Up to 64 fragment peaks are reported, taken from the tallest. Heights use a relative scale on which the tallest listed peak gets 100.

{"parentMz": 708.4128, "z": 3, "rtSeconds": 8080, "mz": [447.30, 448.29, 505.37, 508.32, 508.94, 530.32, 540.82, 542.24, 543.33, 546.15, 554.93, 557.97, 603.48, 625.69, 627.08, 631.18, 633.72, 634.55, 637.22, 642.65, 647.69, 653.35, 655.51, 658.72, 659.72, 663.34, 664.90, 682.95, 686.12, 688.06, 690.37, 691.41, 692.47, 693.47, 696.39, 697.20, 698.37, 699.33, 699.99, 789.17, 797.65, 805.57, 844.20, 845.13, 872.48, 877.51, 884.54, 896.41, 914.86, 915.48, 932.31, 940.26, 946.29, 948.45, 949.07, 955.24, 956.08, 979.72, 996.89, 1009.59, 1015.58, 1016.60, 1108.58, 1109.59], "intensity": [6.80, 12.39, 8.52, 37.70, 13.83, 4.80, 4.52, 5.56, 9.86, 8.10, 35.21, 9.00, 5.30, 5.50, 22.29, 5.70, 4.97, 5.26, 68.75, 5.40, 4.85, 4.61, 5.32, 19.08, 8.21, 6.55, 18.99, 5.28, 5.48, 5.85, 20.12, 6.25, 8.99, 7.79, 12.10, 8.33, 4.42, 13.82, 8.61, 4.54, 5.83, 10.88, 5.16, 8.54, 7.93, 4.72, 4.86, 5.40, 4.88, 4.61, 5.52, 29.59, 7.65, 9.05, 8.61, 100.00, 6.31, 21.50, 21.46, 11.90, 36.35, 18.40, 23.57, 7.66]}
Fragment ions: 530.32: y_4, 805.57: y_6 +FQ, 1015.58: y_8 +PI, 508.32: y_8 2+, 557.97: y_9 2+ +V, 699.33: y_12 2+ +GLI, 948.45: y_17 2+, 896.41: b_9, 1009.59: b_10 +I, 505.37: b_10 2+, 1108.58: b_11 +V, 554.93: b_11 2+, 603.48: b_12 2+ +P, 797.65: b_15 2+ +IFQ, 940.26: b_17 2+ +ER, 996.89: b_18 2+ or y_18-NH3 2+, 1016.60: y_8 M+1, 1109.59: b_11 M+1
Peptide call: NIGPTKDGLIVPIFQERLL
Conf.: 0.99
Other contenders: nothing close
Formula: C98H163N25O27
Calculated monoisotopic mass: 2122.2150 Da
Precursor mass error: +0.7 ppm
Intensity explained: 36%
Backbone bonds with an ion: 9 of 18
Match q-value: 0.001
From protein: Tissue alpha-L-fucosidase (FUCA1, P04066)
Species: Homo sapiens

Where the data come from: Origin (species): Homo sapiens. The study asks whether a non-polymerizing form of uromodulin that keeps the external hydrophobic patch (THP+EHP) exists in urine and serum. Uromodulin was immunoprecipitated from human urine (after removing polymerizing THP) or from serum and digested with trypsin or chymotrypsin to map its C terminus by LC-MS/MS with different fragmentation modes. Conditions of this sample: method: Orbitrap Fusion Lumos, chymotrypsin digest, CID. Protease: chymotrypsin. Fragmentation = CID. The fragment scans are low resolution (about ±0.5 m/z).